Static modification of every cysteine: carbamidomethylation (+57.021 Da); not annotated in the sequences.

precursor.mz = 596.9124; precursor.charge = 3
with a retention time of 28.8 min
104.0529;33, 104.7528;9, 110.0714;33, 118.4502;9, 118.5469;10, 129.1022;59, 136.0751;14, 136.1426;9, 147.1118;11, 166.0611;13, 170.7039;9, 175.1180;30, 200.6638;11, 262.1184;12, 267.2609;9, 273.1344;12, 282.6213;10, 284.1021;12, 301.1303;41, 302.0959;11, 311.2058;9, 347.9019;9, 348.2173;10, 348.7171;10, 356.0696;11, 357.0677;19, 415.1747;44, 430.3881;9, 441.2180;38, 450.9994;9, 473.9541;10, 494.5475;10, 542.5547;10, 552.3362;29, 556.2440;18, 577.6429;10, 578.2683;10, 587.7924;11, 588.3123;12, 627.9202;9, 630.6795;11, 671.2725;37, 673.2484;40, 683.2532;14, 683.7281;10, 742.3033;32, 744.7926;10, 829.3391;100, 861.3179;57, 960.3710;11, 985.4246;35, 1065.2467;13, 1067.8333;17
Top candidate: YHDEGAMGVSADDHER
Estimated confidence: 0.99
Other possibilities: none
Elemental formula: C72H105N23O29S
Error: -0.9 ppm
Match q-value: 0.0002
Source protein: Uncharacterized protein (AXG93_625s1080, A0A176VC84)
Protein positions: 172-187
Peak assignments:
104.0529;33 [imm. M], 104.7528;9 [?], 110.0714;33 [imm. H], 118.4502;9 [?], 118.5469;10 [?], 129.1022;59 [?], 136.0751;14 [imm. Y], 136.1426;9 [?], 147.1118;11 [?], 166.0611;13 [?], 170.7039;9 [?], 175.1180;30 [y1], 200.6638;11 [?], 262.1184;12 [?], 267.2609;9 [?], 273.1344;12 [a2], 282.6213;10 [?], 284.1021;12 [?], 301.1303;41 [b2], 302.0959;11 [internal DEG], 311.2058;9 [?], 347.9019;9 [?], 348.2173;10 [?], 348.7171;10 [?], 356.0696;11 [?], 357.0677;19 [?], 415.1747;44 [y7++], 430.3881;9 [?], 441.2180;38 [y3], 450.9994;9 [?], 473.9541;10 [?], 494.5475;10 [?], 542.5547;10 [y15+++], 552.3362;29 [?], 556.2440;18 [y4], 577.6429;10 [?], 578.2683;10 [?], 587.7924;11 [?], 588.3123;12 [?], 627.9202;9 [?], 630.6795;11 [?], 671.2725;37 [y5], 673.2484;40 [b6], 683.2532;14 [?], 683.7281;10 [?], 742.3033;32 [y6], 744.7926;10 [y14++], 829.3391;100 [y7], 861.3179;57 [b8], 960.3710;11 [b9], 985.4246;35 [y9], 1065.2467;13 [?], 1067.8333;17 [?]

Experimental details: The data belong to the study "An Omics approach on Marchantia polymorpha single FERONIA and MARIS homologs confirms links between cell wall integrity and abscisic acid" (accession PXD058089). Species of origin: Marchantia polymorpha. Experimental condition: run type: fraction series; material: thallus with rhizoids; pooled conditions: Tak-1, Tak-2, Mpfer-1, Mpmri-1; extract: strong cation exchange fractionation; fraction: SCX fraction 8. The enzyme used for digestion was trypsin. These are HCD spectra acquired on Q Exactive Plus.